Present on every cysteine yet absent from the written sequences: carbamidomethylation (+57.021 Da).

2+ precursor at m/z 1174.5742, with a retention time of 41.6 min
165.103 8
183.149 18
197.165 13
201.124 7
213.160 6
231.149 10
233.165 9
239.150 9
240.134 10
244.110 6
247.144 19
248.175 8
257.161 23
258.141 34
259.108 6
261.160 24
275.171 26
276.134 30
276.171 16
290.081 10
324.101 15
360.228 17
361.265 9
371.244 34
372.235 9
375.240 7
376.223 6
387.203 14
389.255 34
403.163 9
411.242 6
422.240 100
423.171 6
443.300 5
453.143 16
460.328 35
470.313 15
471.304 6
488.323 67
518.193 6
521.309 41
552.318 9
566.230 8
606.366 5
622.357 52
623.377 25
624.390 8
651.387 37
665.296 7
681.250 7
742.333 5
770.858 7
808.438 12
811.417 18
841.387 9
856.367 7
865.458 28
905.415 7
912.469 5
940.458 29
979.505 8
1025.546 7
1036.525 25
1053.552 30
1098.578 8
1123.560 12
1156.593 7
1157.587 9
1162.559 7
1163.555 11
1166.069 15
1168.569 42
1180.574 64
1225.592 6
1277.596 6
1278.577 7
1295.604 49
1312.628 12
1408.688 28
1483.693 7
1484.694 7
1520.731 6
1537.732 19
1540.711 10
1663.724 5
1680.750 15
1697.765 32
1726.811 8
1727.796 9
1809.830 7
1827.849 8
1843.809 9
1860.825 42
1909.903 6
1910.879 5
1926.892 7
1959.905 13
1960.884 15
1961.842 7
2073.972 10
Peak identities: 201.12 -> internal TV; 213.16 -> internal LV; 233.17 -> internal FL-CO; 244.11 -> internal GW; 247.14 -> internal VF; 248.18 -> a2; 257.16 -> y2-H2O; 258.14 -> y2-NH3; 261.16 -> internal FL; 275.17 -> y2; 276.13 -> internal FQ; 276.17 -> b2; 290.08 -> internal CE; 324.10 -> internal YC; 360.23 -> internal FLV; 361.27 -> a3; 371.24 -> b3-H2O; 376.22 -> internal LVY; 387.20 -> internal WTV; 389.26 -> b3; 403.16 -> internal CEI; 422.24 -> y3; 423.17 -> internal VYC; 453.14 -> internal YCE; 460.33 -> a4; 470.31 -> b4-H2O; 488.32 -> b4; 518.19 -> internal CEID; 521.31 -> y4; 566.23 -> internal YCEI; 622.36 -> y5; 651.39 -> b5; 770.86 -> b14^2; 808.44 -> y6; 811.42 -> b6; 865.46 -> y7; 905.42 -> b16-H2O^2; 912.47 -> a7; 940.46 -> b7; 979.51 -> y8; 1025.55 -> a8; 1036.53 -> y9; 1053.55 -> b8; 1123.56 -> y10; 1162.56 -> y11-H2O; 1163.56 -> y11-NH3; 1166.07 -> prec-NH3^2; 1168.57 -> b9; 1180.57 -> y11; 1225.59 -> b10; 1277.60 -> y12-H2O; 1278.58 -> y12-NH3; 1295.60 -> y12; 1312.63 -> b11; 1408.69 -> y13; 1483.69 -> b13; 1484.69 -> b13 isotope; 1537.73 -> y14; 1540.71 -> b14; 1680.75 -> y15-NH3; 1697.77 -> y15; 1809.83 -> b16-H2O; 1827.85 -> b16; 1843.81 -> y16-NH3; 1860.83 -> y16; 1926.89 -> b17; 1959.91 -> y17; 2073.97 -> b18
Top hit: KFLVYCEIDGSGNGWTVFQK (confidence 0.99)
Modifications: only the fixed ones
Mass error: +1.3 ppm
Bond coverage: 17 of 19
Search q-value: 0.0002
Taxon: Sus scrofa
Observed mass: 2347.134 Da

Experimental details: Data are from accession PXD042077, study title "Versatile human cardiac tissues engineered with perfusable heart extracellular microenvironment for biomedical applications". The sample under study is from Sus scrofa domesticus. Recorded for this sample: material: decellularized heart extracellular matrix hydrogel. Cleaved with trypsin. Fragmentation: HCD; instrument: Q Exactive HF.